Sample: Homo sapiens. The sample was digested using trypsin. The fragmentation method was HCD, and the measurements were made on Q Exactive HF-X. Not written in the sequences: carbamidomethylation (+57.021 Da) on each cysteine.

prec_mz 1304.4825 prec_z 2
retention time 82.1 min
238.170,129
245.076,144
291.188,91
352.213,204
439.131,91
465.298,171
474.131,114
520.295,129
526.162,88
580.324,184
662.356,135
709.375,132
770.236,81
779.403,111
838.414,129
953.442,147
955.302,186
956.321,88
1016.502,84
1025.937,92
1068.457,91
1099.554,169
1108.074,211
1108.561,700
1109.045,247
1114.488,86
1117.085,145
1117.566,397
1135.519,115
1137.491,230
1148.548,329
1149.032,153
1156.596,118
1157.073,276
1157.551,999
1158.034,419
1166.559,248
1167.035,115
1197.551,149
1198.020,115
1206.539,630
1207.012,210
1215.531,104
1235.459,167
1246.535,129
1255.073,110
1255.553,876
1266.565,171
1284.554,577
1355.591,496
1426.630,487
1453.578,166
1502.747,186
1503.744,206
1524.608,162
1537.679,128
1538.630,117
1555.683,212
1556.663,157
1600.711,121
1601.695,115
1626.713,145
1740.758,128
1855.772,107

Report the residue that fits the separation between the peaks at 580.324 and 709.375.
That is a gap of 129.051, so it matches glutamate (E) (residue mass 129.043).

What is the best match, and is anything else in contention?
DESCYDNAEAAFS[+79.9663]DDEEDLNSK[+4.0251] (very strong, 99%)

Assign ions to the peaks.
y2: 238.17
b2: 245.08
y3: 352.21
int(CYD): 439.13
y4: 465.30
b4-H2O: 474.13
int(SCYD): 526.16
y5: 580.32
y6: 709.38
b6: 770.24
y7: 838.41
y8: 953.44
b8: 955.30
y9: 1068.46
y10-H3PO4: 1137.49
y10: 1235.46
y11-H3PO4: 1284.55
y12-H3PO4: 1355.59
y13-H3PO4: 1426.63
y12: 1453.58
y13: 1524.61
y14-H3PO4: 1555.68
y15-H3PO4: 1626.71
y16-H3PO4: 1740.76
y17-H3PO4: 1855.77

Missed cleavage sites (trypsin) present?
Missed sites: 0.

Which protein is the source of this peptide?
Integrator complex subunit 3 (INTS3, Q68E01), residues 525 to 546.

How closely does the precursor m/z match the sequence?
Calculated m/z: 1304.4782; error: +3.3 ppm.

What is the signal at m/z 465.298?
The ion observed at m/z 465.298 is y4. It represents the last 4 residues (LNSK), charge 1+.